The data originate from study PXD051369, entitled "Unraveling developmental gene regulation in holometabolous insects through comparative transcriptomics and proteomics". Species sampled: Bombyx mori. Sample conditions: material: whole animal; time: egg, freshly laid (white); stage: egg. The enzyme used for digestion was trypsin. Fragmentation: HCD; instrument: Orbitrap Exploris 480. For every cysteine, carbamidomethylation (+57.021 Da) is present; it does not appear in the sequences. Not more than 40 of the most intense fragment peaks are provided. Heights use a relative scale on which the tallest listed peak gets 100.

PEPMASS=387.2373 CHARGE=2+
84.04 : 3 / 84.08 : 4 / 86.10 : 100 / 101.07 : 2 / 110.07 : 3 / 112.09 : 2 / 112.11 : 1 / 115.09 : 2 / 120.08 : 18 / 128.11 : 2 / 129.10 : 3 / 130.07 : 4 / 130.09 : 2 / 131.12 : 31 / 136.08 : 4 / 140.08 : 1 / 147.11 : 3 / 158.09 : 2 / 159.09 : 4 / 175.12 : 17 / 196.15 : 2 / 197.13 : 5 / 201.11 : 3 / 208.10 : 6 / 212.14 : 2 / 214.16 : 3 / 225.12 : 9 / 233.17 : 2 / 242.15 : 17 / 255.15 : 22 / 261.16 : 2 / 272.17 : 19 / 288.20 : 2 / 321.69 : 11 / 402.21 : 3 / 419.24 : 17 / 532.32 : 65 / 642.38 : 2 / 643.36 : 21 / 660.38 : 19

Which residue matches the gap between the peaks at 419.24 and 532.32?
They sit 113.08 apart, and that matches leucine or isoleucine (L/I) (residue mass 113.08).

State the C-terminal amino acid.
It is arginine (R).

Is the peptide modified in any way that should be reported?
No modification to report.

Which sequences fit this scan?
LGAIIMR
Assignment confidence: highly likely, 95%

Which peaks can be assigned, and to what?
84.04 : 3 none / 84.08 : 4 none / 86.10 : 100 immonium L/I / 101.07 : 2 none / 110.07 : 3 none / 112.09 : 2 immonium R-NH3 / 112.11 : 1 none / 115.09 : 2 none / 120.08 : 18 none / 128.11 : 2 none / 129.10 : 3 none / 130.07 : 4 none / 130.09 : 2 none / 131.12 : 31 none / 136.08 : 4 none / 140.08 : 1 none / 147.11 : 3 none / 158.09 : 2 y_1-NH3+ / 159.09 : 4 none / 175.12 : 17 y_1+ / 196.15 : 2 none / 197.13 : 5 none / 201.11 : 3 none / 208.10 : 6 none / 212.14 : 2 none / 214.16 : 3 a_3+ / 225.12 : 9 none / 233.17 : 2 none / 242.15 : 17 b_3+ / 255.15 : 22 none / 261.16 : 2 none / 272.17 : 19 none / 288.20 : 2 none / 321.69 : 11 none / 402.21 : 3 y_3-NH3+ / 419.24 : 17 y_3+ / 532.32 : 65 y_4+ / 642.38 : 2 none / 643.36 : 21 y_6-NH3+ / 660.38 : 19 y_6+

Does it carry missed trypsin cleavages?
None.